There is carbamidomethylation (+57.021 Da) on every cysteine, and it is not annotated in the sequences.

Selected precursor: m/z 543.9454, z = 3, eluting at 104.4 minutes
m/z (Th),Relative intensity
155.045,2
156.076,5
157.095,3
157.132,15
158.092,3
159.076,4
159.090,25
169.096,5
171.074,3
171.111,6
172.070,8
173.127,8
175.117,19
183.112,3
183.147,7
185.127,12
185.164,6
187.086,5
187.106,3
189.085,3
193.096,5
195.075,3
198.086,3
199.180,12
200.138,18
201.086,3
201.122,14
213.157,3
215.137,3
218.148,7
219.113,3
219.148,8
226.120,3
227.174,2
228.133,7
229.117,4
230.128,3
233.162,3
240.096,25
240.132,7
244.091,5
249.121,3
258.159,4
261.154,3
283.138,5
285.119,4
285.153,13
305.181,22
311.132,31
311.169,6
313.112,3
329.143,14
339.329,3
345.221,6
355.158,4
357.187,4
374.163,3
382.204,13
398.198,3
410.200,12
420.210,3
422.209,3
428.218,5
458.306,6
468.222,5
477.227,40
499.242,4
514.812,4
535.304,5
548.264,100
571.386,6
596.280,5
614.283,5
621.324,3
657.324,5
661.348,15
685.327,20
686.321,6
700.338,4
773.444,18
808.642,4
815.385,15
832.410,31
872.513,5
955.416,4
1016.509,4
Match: EQAVWALGNIAGDSAK
Confidence in the match: confident, 99%
Modified residues: none | Formula: C71H112N20O24 | Measured neutral mass: 1628.814 Da | Order taken from the database: E1-A3, V4-W5, G8-N9, A15-K16
Peaks accounted for: 157.132: int(AL-CO); 159.076: int(SA); 159.090: imm. W; 171.111: int(AV); 172.070: int(GN); 185.127: int(AL); 200.138: y(2)-H2O; 201.122: y(2)-NH3; 218.148: y(2); 228.133: int(NI); 240.096: b(2)-H2O; 244.091: int(AGD); 285.153: int(LGN); 305.181: y(3); 311.132: b(3)-H2O; 329.143: b(3); 357.187: int(AVW); 410.200: b(4)-H2O; 420.210: y(4); 477.227: y(5); 548.264: y(6); 596.280: b(5)-H2O; 614.283: b(5); 661.348: y(7); 685.327: b(6); 815.385: y(9)-NH3; 832.410: y(9)

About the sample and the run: The proteins were cleaved with trypsin. The instrument in this experiment was Q Exactive; ions were fragmented by HCD.